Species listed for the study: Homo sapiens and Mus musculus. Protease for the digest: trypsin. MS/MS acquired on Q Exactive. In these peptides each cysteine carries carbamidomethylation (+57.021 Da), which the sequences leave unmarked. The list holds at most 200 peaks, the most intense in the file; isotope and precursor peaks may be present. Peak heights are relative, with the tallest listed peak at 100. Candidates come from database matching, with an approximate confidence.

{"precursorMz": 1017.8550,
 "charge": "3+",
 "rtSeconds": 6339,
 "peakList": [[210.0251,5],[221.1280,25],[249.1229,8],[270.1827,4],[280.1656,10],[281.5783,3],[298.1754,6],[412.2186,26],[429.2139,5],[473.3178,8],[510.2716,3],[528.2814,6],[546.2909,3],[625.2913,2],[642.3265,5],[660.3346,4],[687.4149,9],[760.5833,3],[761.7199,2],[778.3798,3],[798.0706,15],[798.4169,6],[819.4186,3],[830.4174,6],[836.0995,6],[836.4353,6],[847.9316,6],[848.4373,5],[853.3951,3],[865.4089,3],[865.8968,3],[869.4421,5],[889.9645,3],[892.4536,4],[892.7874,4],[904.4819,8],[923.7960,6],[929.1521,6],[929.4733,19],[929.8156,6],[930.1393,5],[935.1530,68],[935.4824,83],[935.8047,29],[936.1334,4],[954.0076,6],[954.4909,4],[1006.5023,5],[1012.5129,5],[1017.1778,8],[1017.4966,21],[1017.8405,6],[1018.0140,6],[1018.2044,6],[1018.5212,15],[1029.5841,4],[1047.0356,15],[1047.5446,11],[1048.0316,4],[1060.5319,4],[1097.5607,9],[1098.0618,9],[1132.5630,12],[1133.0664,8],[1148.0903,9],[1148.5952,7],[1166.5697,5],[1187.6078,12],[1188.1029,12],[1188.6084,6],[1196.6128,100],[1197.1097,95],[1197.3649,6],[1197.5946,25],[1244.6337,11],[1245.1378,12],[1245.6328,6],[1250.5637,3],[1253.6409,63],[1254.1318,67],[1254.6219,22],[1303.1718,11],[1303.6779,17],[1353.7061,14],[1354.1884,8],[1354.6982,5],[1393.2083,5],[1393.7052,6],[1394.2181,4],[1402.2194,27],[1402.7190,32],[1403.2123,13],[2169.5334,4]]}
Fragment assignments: [(221.1280, "a2"), (249.1229, "b2"), (270.1827, "internal VIG"), (280.1656, "internal PTV-H2O"), (298.1754, "internal PTV"), (412.2186, "internal PTVN"), (429.2139, "b4-H2O"), (473.3178, "y4"), (528.2814, "b5-H2O"), (546.2909, "b5"), (642.3265, "b6-H2O"), (660.3346, "b6"), (687.4149, "y6"), (819.4186, "y15²⁺"), (847.9316, "y16²⁺"), (848.4373, "y16²⁺ iso1"), (904.4819, "y17²⁺"), (935.1530, "y27³⁺"), (935.4824, "y27³⁺ iso1"), (954.0076, "y18²⁺"), (954.4909, "b19²⁺"), (1029.5841, "y9"), (1047.0356, "y20²⁺"), (1047.5446, "y20²⁺ iso1"), (1097.5607, "y21²⁺"), (1098.0618, "y21²⁺ iso1"), (1148.0903, "y22²⁺"), (1148.5952, "y22²⁺ iso1"), (1187.6078, "y23-H2O²⁺"), (1188.1029, "y23-H2O²⁺ iso1"), (1188.6084, "y23-H2O²⁺ iso2"), (1196.6128, "y23²⁺"), (1197.1097, "y23²⁺ iso1"), (1244.6337, "b12"), (1245.6328, "b12 iso1"), (1253.6409, "y24²⁺"), (1254.1318, "y24²⁺ iso1"), (1303.1718, "y25²⁺"), (1303.6779, "y25²⁺ iso1"), (1353.7061, "y26²⁺"), (1393.2083, "y27-H2O²⁺"), (1393.7052, "y27-H2O²⁺ iso1"), (1394.2181, "y27-H2O²⁺ iso2"), (1402.2194, "y27²⁺"), (1402.7190, "y27²⁺ iso1"), (1403.2123, "y27²⁺ iso2")]
Peptide call: TFPTVNPTTGEVIGHVAEGDRADVDRAVK
Conf.: 0.99
Theoretical neutral mass: 3050.5421 Da
Mass error: +0.3 ppm
Share of listed intensity explained: 71%
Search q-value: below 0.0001
Protein: Aldehyde dehydrogenase X, mitochondrial (ALDH1B1, P30837)
Organism: Homo sapiens
Neutral mass: 3050.543 Da
Order taken from the database: T1-F2, G10-E11, H15-G19, R21-D23, V24-D25, R26-K29